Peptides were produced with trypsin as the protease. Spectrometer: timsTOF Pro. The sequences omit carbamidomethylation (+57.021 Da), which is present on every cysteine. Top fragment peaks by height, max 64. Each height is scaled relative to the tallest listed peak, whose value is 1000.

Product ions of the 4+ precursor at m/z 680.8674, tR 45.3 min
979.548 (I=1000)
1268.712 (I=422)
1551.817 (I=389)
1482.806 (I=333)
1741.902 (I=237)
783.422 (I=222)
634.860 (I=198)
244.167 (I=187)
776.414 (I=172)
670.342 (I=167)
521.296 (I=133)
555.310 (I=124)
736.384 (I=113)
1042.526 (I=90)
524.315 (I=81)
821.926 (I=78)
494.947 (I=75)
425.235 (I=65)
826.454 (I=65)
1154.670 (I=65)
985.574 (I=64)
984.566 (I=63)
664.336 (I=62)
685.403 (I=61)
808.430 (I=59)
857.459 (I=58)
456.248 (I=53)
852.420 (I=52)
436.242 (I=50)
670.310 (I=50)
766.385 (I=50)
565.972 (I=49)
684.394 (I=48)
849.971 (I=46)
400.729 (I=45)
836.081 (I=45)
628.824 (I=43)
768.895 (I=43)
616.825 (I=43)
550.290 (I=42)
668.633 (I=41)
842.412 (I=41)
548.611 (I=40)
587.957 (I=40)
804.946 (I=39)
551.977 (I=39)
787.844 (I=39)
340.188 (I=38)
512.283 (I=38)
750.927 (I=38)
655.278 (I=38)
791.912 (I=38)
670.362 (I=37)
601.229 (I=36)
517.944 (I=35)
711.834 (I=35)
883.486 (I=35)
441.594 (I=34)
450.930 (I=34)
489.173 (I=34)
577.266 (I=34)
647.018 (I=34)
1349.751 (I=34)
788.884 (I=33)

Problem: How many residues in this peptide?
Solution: Residues: 25.

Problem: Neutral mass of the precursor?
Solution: 2719.440 Da, which is the difference m/z − 1.00728 multiplied by 4.

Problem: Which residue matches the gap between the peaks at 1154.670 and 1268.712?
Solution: The gap comes to 114.042. The residue that fits is asparagine (N), residue mass 114.043.

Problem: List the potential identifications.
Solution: LIAHDLHALGINVDCVPVLDVPDPK
P(correct): 99%

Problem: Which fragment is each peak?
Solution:
y(2) 244.167
b(7)++ 400.729
b(8)++ 436.242
y(4) 456.248
internal-NVDC 489.173
b(14)+++ 494.947
b(10)-H2O++ 512.283
b(10)++ 521.296
b(5) 550.290
y(5) 555.310
b(12)++ 634.860
y(6) 670.342
b(13)++ 684.394
y(7)-NH3 766.385
y(7) 783.422
y(22)+++ 808.430
b(15)++ 821.926
y(9) 979.548
b(9) 984.566
b(9) 13C 985.574
b(11) 1154.670
b(12) 1268.712
b(13)-H2O 1349.751
b(14) 1482.806
b(16) 1741.902